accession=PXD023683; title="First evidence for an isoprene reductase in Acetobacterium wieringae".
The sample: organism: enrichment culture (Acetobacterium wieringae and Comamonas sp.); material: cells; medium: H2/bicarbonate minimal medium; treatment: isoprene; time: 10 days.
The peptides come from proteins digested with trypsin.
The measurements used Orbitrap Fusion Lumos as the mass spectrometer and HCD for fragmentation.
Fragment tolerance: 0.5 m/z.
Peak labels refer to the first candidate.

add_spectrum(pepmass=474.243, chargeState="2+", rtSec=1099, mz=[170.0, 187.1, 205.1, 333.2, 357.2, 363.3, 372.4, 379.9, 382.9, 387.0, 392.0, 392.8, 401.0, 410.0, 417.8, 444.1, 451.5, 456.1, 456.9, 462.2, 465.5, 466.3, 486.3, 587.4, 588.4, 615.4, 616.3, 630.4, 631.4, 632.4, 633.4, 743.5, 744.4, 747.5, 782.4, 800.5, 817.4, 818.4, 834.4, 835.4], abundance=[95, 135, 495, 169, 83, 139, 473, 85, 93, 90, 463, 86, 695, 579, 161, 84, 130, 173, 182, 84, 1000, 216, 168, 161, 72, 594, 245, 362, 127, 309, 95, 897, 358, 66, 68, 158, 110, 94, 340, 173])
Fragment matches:
ion	m/z
y2 +GE	205.1
y3 +K	333.2
y4 +E	462.2
y6 +RE	747.5
y7 +S	834.4
y7^2+	417.8
b3 +LSR	357.2
b4 +E	486.3
b5 +E	615.4
b6 +K	743.5
b6^2+	372.4
b7 +G	800.5
b7^2+	401.0
y2-H2O	187.1
y7-NH3	817.4
b7-H2O	782.4
a5	587.4
p-H2O^2+	465.5
b5 isotope	616.3
b6 isotope	744.4
y7 isotope	835.4
Best match: LSREEKGE (99%)
Molecular formula: C38H66N12O16; Calculated mass: 946.4720 Da; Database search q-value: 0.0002; Measured neutral mass: 946.471 Da